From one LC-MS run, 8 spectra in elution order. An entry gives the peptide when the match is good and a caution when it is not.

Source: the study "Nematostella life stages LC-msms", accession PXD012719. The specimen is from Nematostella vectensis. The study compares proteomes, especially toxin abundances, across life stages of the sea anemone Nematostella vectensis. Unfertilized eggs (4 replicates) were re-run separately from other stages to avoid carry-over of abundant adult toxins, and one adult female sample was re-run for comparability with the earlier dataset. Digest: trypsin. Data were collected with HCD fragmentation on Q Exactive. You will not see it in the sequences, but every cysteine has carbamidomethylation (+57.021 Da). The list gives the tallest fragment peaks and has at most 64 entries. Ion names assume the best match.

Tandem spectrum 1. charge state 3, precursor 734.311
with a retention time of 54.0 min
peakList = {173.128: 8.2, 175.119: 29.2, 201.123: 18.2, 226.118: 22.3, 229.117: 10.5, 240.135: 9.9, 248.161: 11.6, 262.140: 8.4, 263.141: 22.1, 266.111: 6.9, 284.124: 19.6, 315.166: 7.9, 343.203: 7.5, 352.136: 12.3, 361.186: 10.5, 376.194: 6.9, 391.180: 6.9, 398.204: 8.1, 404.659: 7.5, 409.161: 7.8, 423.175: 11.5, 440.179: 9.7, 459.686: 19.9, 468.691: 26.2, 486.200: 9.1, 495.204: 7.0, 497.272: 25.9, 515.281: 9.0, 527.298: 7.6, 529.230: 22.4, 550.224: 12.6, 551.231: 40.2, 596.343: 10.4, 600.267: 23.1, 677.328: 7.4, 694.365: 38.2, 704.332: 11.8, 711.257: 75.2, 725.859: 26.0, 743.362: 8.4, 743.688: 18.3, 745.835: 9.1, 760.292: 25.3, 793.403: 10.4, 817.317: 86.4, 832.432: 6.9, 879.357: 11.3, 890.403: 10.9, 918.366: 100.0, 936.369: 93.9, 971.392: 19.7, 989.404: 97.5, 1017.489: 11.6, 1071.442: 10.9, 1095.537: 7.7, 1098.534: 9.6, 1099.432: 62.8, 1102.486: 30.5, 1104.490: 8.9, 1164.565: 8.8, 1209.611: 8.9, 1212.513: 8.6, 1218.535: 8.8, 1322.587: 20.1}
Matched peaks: 918.366: y8+, 989.404: y9+, 936.369: b9+, 817.317: y7+, 711.257: b6+, 1099.432: b10+, 551.231: b5+, 1102.486: y10+, 175.119: y1+, 468.691: b9++, 760.292: y6+, 600.267: y5+, 529.230: y4+, 226.118: PAG internal, 1322.587: y12+, 459.686: y8++, 971.392: y9-H2O+, 550.224: b10++, 352.136: b3+, 423.175: b4+, 879.357: b8+, 1071.442: a10+, 440.179: b8++, 486.200: y9-H2O++, 745.835: y14++, 1212.513: b11+, 409.161: y7++, 404.659: b7++, 495.204: y9++
Proposed peptide: [Carbamyl]-GNHAQCPAGYLATGCACGHR [moderate]

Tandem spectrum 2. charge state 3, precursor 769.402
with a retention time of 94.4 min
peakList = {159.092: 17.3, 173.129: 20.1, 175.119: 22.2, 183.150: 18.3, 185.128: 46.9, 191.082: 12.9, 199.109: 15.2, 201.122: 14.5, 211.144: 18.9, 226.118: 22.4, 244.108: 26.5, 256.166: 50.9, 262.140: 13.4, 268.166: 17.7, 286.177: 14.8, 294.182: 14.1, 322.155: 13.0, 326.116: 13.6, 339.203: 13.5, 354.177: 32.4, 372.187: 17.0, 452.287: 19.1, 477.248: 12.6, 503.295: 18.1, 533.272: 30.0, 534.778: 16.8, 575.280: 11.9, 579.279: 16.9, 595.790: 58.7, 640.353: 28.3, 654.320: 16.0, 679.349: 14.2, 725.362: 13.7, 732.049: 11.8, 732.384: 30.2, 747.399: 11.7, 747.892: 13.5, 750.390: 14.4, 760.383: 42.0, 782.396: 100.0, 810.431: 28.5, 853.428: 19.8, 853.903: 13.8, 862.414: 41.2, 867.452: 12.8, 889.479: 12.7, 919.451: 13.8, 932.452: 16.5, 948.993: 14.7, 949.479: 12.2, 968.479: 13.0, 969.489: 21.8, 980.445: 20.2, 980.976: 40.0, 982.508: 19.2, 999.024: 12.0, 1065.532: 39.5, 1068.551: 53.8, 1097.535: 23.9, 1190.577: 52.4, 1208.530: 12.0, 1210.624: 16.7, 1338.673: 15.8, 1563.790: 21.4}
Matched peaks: 782.396: y13++, 256.166: b3+, 185.128: b2+, 862.414: y14++, 354.177: PQQ internal, 640.353: y5+, 1097.535: y9+, 175.119: y1+, 1563.790: y13+, 982.508: y8+, 452.287: b5-H2O+, 503.295: y4+, 268.166: ALT-H2O internal, 1210.624: y10+, 1338.673: y11+, 286.177: ALT internal, 853.903: y14-NH3++, 725.362: y12-NH3++
Proposed peptide: AIALTLCPQQLDENVHSQLR [very strong]
Calculated mass: 2305.1849 Da | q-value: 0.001 | Peptide ends: one end was not made by the enzyme

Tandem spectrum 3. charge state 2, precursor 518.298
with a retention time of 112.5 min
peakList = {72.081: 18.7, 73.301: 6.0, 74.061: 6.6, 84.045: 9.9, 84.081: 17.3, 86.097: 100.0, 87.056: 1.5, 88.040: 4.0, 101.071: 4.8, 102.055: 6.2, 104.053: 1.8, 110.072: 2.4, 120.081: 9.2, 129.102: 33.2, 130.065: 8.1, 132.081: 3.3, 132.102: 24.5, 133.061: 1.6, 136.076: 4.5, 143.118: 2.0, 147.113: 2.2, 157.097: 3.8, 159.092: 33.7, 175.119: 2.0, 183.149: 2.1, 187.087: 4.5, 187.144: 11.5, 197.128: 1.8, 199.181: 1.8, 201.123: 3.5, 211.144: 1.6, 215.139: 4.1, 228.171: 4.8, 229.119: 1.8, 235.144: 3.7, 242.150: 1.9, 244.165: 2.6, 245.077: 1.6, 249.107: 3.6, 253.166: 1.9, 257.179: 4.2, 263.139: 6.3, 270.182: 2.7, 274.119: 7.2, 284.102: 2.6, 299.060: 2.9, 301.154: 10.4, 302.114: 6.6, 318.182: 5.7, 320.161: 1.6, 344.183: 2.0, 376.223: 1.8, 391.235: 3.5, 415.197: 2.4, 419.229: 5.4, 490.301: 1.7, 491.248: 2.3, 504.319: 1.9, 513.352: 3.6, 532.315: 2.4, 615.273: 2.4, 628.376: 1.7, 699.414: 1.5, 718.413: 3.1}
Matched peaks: 86.097: imm. L/I, 159.092: imm. W, 132.102: y1+, 72.081: imm. V, 84.081: imm. K-NH3, 274.119: DW-CO internal, 302.114: DW internal, 263.139: YV internal, 318.182: y2+, 228.171: b2+, 136.076: imm. Y, 88.040: imm. D, 235.144: YV-CO internal, 201.123: LD-CO internal, 391.235: b3+, 718.413: b6+, 415.197: y3-H2O+, 491.248: YVLD internal, 504.319: KYVL internal, 229.119: LD internal, 376.223: YVL internal, 490.301: b4+, 211.144: b2-NH3+
Proposed peptide: VKYVLDWI [weak]

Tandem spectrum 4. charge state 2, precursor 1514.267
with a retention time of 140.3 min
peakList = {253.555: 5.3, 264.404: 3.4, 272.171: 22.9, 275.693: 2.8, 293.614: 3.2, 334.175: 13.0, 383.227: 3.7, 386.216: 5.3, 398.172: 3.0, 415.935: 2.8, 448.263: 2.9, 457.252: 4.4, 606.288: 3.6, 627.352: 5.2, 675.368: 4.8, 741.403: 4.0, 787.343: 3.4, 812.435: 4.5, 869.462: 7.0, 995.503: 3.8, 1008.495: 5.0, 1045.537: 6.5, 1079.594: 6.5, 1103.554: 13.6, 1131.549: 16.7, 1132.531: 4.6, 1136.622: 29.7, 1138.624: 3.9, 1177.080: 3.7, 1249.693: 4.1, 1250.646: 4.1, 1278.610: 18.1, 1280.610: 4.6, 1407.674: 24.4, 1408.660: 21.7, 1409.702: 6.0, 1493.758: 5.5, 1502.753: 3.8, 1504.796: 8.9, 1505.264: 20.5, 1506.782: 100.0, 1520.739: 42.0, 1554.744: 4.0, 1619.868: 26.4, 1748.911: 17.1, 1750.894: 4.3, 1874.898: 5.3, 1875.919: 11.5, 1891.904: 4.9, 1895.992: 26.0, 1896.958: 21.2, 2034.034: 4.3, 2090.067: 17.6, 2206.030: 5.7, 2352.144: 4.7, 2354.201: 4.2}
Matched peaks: 1506.782: y15+, 1520.739: b13+, 1136.622: y12+, 1619.868: y16+, 1895.992: y18+, 1407.674: b12+, 272.171: y2+, 1505.264: p-NH3++, 1278.610: b11+, 2090.067: y20+, 1748.911: y17+, 1131.549: b10+, 1103.554: a10+, 334.175: b3+, 869.462: y9+, 1045.537: y20++, 1079.594: y11+, 386.216: y3+, 627.352: y6+, 1008.495: y19-NH3++, 675.368: b6+, 2352.144: y22+, 812.435: y8+, 457.252: y4+, 1249.693: y13+, 741.403: y7+, 1502.753: b13-H2O+
Proposed peptide: GYILEVFDGHFELPCLGPIGANGLANPR isolated at M+1 [very strong]
Calculated mass: 3025.5120 Da | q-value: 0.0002

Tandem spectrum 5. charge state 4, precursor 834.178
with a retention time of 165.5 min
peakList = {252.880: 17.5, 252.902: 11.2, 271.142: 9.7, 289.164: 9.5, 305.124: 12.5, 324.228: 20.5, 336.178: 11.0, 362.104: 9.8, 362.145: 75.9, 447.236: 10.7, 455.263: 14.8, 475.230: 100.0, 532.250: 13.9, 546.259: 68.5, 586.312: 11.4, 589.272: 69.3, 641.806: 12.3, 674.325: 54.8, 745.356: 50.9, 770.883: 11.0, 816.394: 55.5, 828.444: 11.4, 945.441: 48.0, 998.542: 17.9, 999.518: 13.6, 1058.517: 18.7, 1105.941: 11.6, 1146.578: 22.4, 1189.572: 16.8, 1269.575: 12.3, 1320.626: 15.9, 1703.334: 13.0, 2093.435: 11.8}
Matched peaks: 475.230: y4+, 546.259: y5+, 816.394: y8+, 674.325: y6+, 745.356: y7+, 945.441: y9+, 1146.578: b11+, 324.228: LPL internal, 1058.517: y10+, 998.542: b19-NH3++, 1189.572: y11+, 1320.626: y12+, 999.518: b10+, 586.312: PLLMM internal, 271.142: AAQ internal
Proposed peptide: KAVVDNVADSFLETSLPLLMMIEAAQAGNER isolated at M+1 [strong]
Calculated mass: 3331.6792 Da | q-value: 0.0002

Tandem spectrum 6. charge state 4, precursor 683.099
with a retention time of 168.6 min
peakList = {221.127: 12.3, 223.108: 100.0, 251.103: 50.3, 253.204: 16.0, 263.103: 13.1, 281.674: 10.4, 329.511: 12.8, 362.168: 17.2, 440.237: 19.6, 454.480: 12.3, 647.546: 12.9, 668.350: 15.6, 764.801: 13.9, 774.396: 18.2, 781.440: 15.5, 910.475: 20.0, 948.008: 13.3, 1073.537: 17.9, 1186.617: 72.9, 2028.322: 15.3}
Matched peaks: 223.108: a2+, 1186.617: y9+, 251.103: b2+, 910.475: y7+, 440.237: y3+, 774.396: y12++, 1073.537: y8+, 668.350: y5+, 781.440: y6+, 263.103: DF internal
Proposed peptide: SYLAGDNLTFVDFVLYELLDQHR isolated at M+1 [strong]
Calculated mass: 2727.3544 Da | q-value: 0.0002

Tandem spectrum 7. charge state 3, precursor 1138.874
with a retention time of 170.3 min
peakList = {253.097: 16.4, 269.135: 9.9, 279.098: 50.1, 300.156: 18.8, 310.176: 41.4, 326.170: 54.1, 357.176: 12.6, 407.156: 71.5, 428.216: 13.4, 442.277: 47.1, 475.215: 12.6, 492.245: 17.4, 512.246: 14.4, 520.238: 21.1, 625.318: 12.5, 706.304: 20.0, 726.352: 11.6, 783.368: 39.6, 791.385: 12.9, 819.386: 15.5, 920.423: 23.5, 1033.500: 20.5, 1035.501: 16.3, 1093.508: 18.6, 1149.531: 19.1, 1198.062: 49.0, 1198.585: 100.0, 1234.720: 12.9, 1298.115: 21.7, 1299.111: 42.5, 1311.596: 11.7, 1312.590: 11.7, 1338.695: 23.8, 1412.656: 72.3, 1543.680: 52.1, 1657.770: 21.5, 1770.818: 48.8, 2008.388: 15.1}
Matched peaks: 1412.656: y11+, 407.156: b4+, 326.170: PLD internal, 1543.680: y12+, 279.098: YD internal, 1198.062: y19++, 1770.818: y14+, 310.176: y2+, 783.368: y6+, 920.423: y7+, 1298.115: y21++, 520.238: b5+, 1033.500: y8+, 706.304: b7+, 1149.531: y18++, 300.156: DIA internal, 492.245: a5+, 1035.501: y16++, 819.386: b8+, 512.246: PLDW internal, 1312.590: y10+ isotope, 1311.596: y10+, 726.352: y5+
Proposed peptide: GAYDIADIAEPLDWINLMTYDLHGTWEYK isolated at M+1 [very strong]
Calculated mass: 3412.5962 Da | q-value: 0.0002

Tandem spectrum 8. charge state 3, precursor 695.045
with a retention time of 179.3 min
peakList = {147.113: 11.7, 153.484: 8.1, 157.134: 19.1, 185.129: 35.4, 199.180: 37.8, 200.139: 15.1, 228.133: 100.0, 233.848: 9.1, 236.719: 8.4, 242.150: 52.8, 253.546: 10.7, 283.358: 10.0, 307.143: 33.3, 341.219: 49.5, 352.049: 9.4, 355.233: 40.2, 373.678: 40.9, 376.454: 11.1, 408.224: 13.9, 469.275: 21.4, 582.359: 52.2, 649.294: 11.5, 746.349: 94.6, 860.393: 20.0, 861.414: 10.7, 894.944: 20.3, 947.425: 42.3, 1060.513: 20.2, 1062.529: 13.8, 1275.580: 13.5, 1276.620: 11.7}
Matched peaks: 228.133: b2+, 746.349: y6+, 242.150: IQ internal, 582.359: b5+, 341.219: b3+, 947.425: y8+, 373.678: y6++, 355.233: IIQ internal, 307.143: y2+, 469.275: b4+, 1060.513: y9+, 860.393: y7+, 200.139: a2+, 1275.580: y11+, 147.113: y1+, 649.294: y5+
Proposed peptide: [Carbamyl]-AIIQLILSQLSNPDQVCK [strong]
Calculated mass: 2082.1143 Da | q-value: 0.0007